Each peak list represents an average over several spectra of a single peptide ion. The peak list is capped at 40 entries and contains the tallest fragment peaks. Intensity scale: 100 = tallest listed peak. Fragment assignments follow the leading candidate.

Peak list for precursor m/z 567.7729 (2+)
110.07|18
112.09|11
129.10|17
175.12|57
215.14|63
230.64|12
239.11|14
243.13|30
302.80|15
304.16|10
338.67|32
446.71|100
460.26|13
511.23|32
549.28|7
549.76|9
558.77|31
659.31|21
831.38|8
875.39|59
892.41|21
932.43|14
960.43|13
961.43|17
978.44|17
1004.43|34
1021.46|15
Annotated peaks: y1 +R = 175.12, y2 +E = 304.16, y3 +R = 460.26, y5²⁺ +SE = 338.67, y7 +SE = 892.41, y7²⁺ = 446.71, y8 +E = 1021.46, y8²⁺ = 511.23, b2 +IE = 243.13, b7 = 831.38, b8 +E = 960.43, y5-NH3 = 659.31, y7-NH3 = 875.39, y8-NH3 = 1004.43, a2 = 215.14, a8 = 932.43, precursor-H2O²⁺ = 558.77, imm R-NH3 = 112.09
Ranked matches:
1) IESESERER - near certain, 99%
Modifications: none
Monoisotopic mass: 1133.5313 Da
From protein: Ribonuclease G (rng, P0A9J0)
Protein positions: 145-153
Organism: Escherichia coli
Residues whose order the peaks leave open: S3-E4, S5-E6

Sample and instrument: Material from Escherichia coli was analysed. Which fragmentation method? HCD.